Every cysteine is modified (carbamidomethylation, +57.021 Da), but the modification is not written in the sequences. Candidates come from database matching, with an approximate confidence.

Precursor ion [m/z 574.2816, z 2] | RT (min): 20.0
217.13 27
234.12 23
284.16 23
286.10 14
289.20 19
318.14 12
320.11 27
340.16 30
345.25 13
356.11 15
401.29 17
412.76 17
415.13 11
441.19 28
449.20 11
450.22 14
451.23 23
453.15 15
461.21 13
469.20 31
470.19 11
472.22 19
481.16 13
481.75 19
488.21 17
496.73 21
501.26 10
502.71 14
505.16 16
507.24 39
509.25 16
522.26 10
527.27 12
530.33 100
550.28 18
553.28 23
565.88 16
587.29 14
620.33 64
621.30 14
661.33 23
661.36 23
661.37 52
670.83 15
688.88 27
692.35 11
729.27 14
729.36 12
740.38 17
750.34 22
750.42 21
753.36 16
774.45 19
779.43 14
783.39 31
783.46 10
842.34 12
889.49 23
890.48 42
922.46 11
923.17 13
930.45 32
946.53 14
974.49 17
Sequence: EEDLMEIIR (90%)
Mods: none | Molecular formula: C48H82N12O18S | Mass error: -9.1 ppm | Share of listed intensity explained: 21% | Bond coverage: 5 of 8 | From protein: Uncharacterized protein YJL132W (YJL132W, P47014) | Location: 194-202
Annotated peaks: {"y3 +IIR": 401.29, "y4 +E": 530.33, "y5 +M": 661.37, "y6 +L": 774.45, "y7 +D": 889.49, "y8-NH3(2+)": 501.26, "b3-H2O": 356.11, "b4-H2O": 469.20, "b6-H2O": 729.27}

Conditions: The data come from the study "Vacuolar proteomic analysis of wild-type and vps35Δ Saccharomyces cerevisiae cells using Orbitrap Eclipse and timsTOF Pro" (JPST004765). In terms of species, the sample is from Saccharomyces cerevisiae. Label-free proteomics of vacuoles isolated from wild-type and vps35Δ (retromer-deficient) Saccharomyces cerevisiae BY4741 cells harvested at stationary phase. The aim is to identify retromer cargoes that accumulate on vacuoles when retromer fails and that promote vacuolar membrane curvature linked to lipid droplet degradation. Sample details: strain: BY4741; material: isolated vacuoles; genotype: wild type; time: stationary phase. The peptides result from digestion with trypsin.